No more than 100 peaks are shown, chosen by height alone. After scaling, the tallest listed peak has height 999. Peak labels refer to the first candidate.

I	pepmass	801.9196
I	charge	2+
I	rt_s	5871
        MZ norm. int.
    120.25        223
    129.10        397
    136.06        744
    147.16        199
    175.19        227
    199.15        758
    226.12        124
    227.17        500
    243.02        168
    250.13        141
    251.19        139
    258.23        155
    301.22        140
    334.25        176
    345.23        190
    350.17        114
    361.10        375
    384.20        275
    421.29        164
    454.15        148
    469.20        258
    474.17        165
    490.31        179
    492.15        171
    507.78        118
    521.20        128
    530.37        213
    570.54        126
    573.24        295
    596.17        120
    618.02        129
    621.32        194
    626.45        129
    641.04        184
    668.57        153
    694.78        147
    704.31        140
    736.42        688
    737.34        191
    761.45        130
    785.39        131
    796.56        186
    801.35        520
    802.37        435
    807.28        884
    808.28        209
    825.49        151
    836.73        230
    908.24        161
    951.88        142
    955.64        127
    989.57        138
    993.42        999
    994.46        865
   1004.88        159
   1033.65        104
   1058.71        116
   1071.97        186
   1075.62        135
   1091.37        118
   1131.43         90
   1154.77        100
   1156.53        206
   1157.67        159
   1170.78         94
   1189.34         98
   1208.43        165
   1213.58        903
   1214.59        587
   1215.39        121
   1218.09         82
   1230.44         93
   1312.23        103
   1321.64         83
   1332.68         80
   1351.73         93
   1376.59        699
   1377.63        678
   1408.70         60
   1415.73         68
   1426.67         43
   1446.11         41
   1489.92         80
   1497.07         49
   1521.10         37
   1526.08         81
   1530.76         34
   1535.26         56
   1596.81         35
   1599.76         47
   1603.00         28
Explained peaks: y1 175.19, y3 361.10, y4 474.17, y5 573.24, y6 736.42, y7 807.28, y8 993.42, y9 1156.53, y10 1213.58, y11 1376.59, b2 227.17, a2 199.15, Imm-Y 136.06, y6 13C 737.34, y7 13C 808.28, y9 13C 1157.67, y10 13C 1214.59, y11 13C 1377.63
Candidate peptides:
- LLYGYWAYVLGER 0.99
Molecular formula: C79H111N17O19
Calculated monoisotopic mass: 1601.8242 Da
Cleavages seen: 10 of 12
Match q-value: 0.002
Precursor neutral mass: 1601.825 Da
Order not shown by the fragments: G11-E12

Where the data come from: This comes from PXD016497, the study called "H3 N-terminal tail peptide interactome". Origin (species): Xenopus laevis. Recorded for this sample: material: egg extract; extract: biotinylated H3.3 N-terminal tail peptide pull-down, streptavidin beads. Protease for the digest: trypsin. The mass spectrometer used was Orbitrap Fusion, with HCD as the fragmentation method. Fragment m/z values are accurate only to about 0.5.